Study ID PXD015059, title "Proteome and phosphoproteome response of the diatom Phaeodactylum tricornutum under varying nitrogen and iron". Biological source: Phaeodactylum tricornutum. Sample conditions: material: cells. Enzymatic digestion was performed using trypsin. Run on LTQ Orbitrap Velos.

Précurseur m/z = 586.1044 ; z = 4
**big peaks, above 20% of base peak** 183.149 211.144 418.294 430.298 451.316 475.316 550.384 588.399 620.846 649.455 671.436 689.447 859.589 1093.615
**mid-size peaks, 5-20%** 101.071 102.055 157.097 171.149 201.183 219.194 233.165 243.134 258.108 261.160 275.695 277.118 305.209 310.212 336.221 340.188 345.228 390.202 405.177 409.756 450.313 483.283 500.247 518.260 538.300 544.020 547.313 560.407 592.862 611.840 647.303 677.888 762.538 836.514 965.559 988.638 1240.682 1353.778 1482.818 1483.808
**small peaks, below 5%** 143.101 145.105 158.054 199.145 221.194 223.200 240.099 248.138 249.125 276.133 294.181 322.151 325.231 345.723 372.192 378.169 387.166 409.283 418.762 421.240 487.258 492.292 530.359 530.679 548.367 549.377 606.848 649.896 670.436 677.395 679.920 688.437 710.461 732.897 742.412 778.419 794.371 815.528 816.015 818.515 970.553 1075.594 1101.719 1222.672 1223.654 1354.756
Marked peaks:
y1 451.316
y2 550.384
y2++ 275.695
y3 649.455
y3++ 325.231
y4 762.538
y5 859.589
y5++ 430.298
y6 988.638
y7 1101.719
b1 418.294
b2 475.316
b3 588.399
b4 689.447
b5 836.514
b6 965.559
b7 1093.615
b8 1240.682
b9 1353.778
b10 1482.818
y9-H2O++ 679.920
b4-H2O 671.436
b7-H2O 1075.594
b8-H2O 1222.672
b8-NH3 1223.654
a3 560.407
int(VV-CO) 171.149
int(PI-CO) 183.149
int(VV) 199.145
int(PI) 211.144
int(FL-CO) 233.165
int(EQ-H2O) 240.099
int(LE) 243.134
int(QF-CO) 248.138
int(EQ) 258.108
int(FL) 261.160
int(QF) 276.133
int(FE) 277.118
int(PIV) 310.212
int(LEP) 340.188
int(FLE-H2O) 372.192
int(FEQ-H2O) 387.166
int(FLE) 390.202
int(FEQ) 405.177
int(EQFL) 518.260
imm Q 101.071
imm E 102.055
intact tag 305.209
Likeliest peptide: [iTRAQ8plex]-LGLTFEQFLEPIVVK[iTRAQ8plex] [99%]
Modifications: an iTRAQ 8-plex tag on the N-terminus and an iTRAQ 8-plex tag on K15
Formula: C98[13C]14H181N23[15N]2O28
Theoretical neutral mass: 2340.3918 Da
Explained intensity: 75%
Bond coverage: 14 of 14
Taxon: Phaeodactylum tricornutum
Neutral mass: 2340.388 Da
Order not fixed by the main ion series: none